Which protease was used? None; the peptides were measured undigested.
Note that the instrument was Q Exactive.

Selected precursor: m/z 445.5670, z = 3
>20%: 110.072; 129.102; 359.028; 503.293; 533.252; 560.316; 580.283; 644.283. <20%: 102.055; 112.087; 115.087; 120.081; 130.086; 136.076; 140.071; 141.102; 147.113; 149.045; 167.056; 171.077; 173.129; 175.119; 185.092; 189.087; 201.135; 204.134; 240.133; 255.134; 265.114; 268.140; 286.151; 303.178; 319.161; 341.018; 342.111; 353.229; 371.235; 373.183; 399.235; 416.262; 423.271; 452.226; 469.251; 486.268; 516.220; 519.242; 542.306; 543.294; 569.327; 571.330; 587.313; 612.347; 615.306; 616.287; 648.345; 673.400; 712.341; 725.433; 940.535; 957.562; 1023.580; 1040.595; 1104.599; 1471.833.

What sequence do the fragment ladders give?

Converting the precursor at m/z 445.5670 (3+) to neutral mass gives 1333.679 Da.

y series, read from the C-terminus, beginning at water plus a proton (19.018):
y1 175.119: +156.101 = R
y2 303.178: +128.059 = Q
y3 416.262: +113.084 = L/I
y4 503.293: +87.031 = S
y5 560.316: +57.023 = G
y6 673.400: +113.084 = L/I
y8 957.562: +284.162 = possibly Q + R (order not shown)
y9 1104.599: +147.037 = M(+15.99)
From: last y ion; to: whole peptide (MH+); difference: 230.09 = possibly E + T (order not shown)

Combined: (230.09 Da)M(+15.99)(284.162 Da)LGSLQR. These steps give only the mass of each gap. L stands for leucine or isoleucine, which have the same mass.

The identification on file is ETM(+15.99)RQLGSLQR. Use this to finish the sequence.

- ET: calculated 230.090, observed 230.09
- RQ: calculated 284.160, observed 284.162
The whole peptide comes to 1333.677 Da, against 1333.679 measured.

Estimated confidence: 99%
Fragment assignments:
ion	m/z
y5	560.316
b5-H2O	644.283
internal TM(+15.99)RQ	533.252
y4	503.293
y1	175.119
b4-H2O	516.220
y9-CH4SO	1040.595
y2	303.178
y3	416.262
a1	102.055
y6	673.400
y8	957.562
y2-NH3	286.151
y5-H2O	542.306
Imm-R-NH3	112.087
y9	1104.599
y4-NH3	486.268
y3-NH3	399.235
y8-NH3	940.535
y5-NH3	543.294